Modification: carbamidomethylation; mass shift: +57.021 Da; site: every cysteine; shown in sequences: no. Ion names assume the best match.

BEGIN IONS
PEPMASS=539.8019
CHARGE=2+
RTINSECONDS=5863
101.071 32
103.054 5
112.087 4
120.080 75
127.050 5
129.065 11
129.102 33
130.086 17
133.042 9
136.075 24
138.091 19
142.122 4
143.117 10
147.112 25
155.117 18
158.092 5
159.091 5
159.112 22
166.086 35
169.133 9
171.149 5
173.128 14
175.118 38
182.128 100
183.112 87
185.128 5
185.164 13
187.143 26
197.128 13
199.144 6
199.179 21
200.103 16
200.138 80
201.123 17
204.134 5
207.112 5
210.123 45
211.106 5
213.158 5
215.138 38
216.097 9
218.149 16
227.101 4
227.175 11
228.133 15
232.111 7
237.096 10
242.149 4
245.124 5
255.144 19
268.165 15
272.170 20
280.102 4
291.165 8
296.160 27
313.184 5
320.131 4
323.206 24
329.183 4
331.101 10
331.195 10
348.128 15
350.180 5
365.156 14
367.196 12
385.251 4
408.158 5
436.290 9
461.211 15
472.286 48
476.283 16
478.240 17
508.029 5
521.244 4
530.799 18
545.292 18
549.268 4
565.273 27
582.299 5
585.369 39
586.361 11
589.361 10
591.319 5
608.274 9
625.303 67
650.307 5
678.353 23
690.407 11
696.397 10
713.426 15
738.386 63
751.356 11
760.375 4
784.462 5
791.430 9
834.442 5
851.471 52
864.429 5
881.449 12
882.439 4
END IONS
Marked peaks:
m/z 129.102: y1-H2O
m/z 130.086: y1-NH3
m/z 136.075: immonium Y
m/z 147.112: y1
m/z 200.138: a2
m/z 201.123: y2-NH3
m/z 210.123: b2-H2O
m/z 211.106: b2-NH3
m/z 218.149: y2
m/z 228.133: b2
m/z 313.184: y3-H2O
m/z 323.206: b3-H2O
m/z 331.195: y3
m/z 521.244: int. YLMP(+15.99)
m/z 530.799: p-H2O^2
m/z 738.386: y6
m/z 834.442: y7-NH3
m/z 851.471: y7
Call: NLLYLMP(+15.99)AK
Confidence in the match: 60%
Close rivals: NLLYLM(+15.99)PAK [25%]
Same sequence; the site is what is uncertain.
Protein match: Interleukin-18 receptor 1 (IL18R1, Q13478) | Position in protein: 515-523 | Protein's organism: Homo sapiens

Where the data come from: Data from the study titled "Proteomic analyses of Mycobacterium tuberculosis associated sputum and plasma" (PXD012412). The study covers Mycobacterium tuberculosis and Homo sapiens. Conditions of this sample: extract: FASP tryptic digest. Protease used: trypsin. Spectra from Q Exactive, fragmentation method HCD.